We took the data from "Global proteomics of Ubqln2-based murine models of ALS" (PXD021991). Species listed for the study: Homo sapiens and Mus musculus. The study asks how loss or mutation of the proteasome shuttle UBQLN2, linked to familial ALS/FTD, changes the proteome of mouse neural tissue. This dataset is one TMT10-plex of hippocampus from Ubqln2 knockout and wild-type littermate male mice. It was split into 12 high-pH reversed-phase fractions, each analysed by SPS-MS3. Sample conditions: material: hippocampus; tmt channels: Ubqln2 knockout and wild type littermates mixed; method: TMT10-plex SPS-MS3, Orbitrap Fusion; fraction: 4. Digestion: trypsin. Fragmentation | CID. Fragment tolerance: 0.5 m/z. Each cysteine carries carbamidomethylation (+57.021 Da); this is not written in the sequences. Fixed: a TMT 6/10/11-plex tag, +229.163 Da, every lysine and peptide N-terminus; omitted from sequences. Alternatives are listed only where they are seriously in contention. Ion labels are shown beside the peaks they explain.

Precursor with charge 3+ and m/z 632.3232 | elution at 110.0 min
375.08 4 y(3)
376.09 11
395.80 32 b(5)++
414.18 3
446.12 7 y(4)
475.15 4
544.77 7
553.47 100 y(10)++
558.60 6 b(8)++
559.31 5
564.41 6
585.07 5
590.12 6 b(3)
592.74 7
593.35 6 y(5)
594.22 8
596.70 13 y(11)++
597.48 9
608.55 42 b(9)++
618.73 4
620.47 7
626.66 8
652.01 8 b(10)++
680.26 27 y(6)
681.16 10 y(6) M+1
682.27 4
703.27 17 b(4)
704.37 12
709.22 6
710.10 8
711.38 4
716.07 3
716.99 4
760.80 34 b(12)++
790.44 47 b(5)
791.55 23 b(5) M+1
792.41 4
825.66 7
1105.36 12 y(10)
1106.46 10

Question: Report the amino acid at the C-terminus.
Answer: Arginine (R).

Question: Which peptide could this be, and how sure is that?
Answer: VTCISPNDVSFAEAR
Certainty: 99%

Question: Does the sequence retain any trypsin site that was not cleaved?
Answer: There are none.

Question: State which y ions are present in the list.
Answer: y3, y4, y5, y6, y10 and y11.

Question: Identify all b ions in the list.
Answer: b3, b4, b5, b8, b9, b10 and b12.

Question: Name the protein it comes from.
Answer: Tubulin-specific chaperone D (Tbcd, Q8BYA0, Mus musculus), residues 803 to 817.